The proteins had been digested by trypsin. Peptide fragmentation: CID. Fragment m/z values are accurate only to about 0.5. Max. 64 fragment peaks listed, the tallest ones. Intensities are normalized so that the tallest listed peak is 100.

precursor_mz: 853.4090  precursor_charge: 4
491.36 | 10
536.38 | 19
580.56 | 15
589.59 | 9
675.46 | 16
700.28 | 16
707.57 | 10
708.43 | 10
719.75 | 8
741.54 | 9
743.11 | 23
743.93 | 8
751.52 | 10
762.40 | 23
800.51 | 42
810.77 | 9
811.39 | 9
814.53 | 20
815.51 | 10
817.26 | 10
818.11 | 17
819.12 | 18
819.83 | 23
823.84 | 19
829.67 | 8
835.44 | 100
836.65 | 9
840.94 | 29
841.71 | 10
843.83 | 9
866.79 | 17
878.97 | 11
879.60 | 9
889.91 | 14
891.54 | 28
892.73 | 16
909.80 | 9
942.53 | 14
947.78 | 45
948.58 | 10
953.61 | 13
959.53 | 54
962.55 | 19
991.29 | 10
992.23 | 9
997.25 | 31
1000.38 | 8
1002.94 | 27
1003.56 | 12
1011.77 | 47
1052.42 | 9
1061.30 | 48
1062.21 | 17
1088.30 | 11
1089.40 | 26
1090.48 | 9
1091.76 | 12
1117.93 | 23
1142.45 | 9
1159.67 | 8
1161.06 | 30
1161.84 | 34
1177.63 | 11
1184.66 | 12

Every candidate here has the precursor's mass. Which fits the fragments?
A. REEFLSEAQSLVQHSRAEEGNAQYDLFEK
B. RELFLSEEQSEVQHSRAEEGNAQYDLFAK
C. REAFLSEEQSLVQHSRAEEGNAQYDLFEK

(A)
Matching b and y ions: 29 for A, 3 for B and 26 for C.

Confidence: very high, 99%
Peaks accounted for: 536.38 y4 | 589.59 b10++ | 675.46 b5 | 762.40 b6 or b20+++ | 800.51 b21+++ | 814.53 y6 | 815.51 y6 13C | 835.44 y14++ | 878.97 y15++ | 891.54 b7 | 892.73 b7 13C | 942.53 y7 | 947.78 y16++ | 959.53 b25+++ | 962.55 b8 | 997.25 b26+++ | 1011.77 y17++ | 1061.30 y18++ | 1161.06 y20++ | 1177.63 b10 | 1184.66 y10